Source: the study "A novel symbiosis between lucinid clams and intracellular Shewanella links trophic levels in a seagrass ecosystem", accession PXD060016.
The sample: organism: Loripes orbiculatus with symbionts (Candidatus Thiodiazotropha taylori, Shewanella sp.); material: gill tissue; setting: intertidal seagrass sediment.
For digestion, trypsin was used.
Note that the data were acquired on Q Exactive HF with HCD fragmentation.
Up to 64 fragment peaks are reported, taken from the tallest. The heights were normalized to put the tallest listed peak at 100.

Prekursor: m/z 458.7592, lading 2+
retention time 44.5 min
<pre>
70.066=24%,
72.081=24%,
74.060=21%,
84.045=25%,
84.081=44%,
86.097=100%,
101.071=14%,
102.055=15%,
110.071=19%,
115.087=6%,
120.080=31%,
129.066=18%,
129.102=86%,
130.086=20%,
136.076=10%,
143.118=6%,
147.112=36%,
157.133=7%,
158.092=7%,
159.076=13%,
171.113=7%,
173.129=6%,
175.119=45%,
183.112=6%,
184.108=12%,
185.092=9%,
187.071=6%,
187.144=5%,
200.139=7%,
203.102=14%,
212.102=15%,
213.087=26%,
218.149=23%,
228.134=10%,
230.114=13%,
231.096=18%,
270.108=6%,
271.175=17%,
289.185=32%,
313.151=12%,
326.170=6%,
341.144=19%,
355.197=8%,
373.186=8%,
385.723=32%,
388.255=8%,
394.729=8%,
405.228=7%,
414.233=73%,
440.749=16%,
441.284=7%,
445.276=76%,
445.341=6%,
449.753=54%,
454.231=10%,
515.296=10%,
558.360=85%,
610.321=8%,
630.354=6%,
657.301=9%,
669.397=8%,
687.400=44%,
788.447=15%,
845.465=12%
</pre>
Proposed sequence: AGTELGVAAK
Assignment confidence: firm, 99%
Competing matches: none in contention
Modified residues: none; Monoisotopic mass: 915.5025 Da; Explained intensity: 78%; From protein: Adenylate kinase (adk, A0A9E4U0F0); Location: 41-50; Neutral mass: 915.504 Da; Order not shown by the fragments: none
Fragment assignments: 147.112: y1 +K | 218.149: y2 +A | 289.185: y3 +A | 388.255: y4 +V | 445.276: y5 +G | 558.360: y6 +L | 687.400: y7 +E | 788.447: y8 +T | 394.729: y8 2+ | 845.465: y9 +G | 129.066: b2 +AG | 230.114: b3 +T | 129.102: y1-H2O | 130.086: y1-NH3 | 200.139: y2-H2O | 271.175: y6-NH3 2+ | 669.397: y7-H2O | 385.723: y8-H2O 2+ | 414.233: y9-H2O 2+ | 212.102: b3-H2O | 341.144: b4-H2O | 454.231: b5-H2O | 610.321: b7-H2O | 101.071: a2 | 449.753: precursor-H2O 2+ | 143.118: int(LG-CO) | 159.076: int(GT) | 171.113: int(LG) | 203.102: int(TE-CO) | 213.087: int(TE-H2O) | 228.134: int(GVA) | 231.096: int(TE) | 72.081: immonium V | 74.060: immonium T | 84.045: immonium E-H2O | 84.081: immonium K-NH3 | 86.097: immonium L/I | 102.055: immonium E